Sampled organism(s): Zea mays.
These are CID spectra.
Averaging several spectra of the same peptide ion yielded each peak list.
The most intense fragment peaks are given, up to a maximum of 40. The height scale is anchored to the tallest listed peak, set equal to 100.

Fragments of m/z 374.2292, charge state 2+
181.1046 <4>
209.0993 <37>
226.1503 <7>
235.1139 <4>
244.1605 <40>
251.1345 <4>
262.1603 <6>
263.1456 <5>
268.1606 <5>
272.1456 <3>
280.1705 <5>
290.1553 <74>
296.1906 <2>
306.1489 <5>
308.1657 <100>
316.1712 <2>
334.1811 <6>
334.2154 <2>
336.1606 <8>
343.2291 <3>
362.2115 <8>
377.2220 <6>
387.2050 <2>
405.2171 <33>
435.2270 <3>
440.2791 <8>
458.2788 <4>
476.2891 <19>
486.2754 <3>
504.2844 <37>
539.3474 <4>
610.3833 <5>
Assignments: {"y2": 244.1605, "y3": 343.2291, "y4": 440.2791, "y5": 539.3474, "y6": 610.3833, "b2": 209.0993, "b3": 308.1657, "b4": 405.2171, "b5": 504.2844, "y2-H2O": 226.1503, "b3-H2O": 290.1553, "b4-H2O": 387.2050, "b5-H2O": 486.2754, "a2": 181.1046, "a3": 280.1705, "a4": 377.2220, "a5": 476.2891, "int(AVP)": 268.1606, "int(VPV)": 296.1906}
Sequence: HAVPVPK
Confidence: 99%
Intensity explained: 87%
Backbone bonds with an ion: 5 of 6
Order not fixed by the main ion series: P6-K7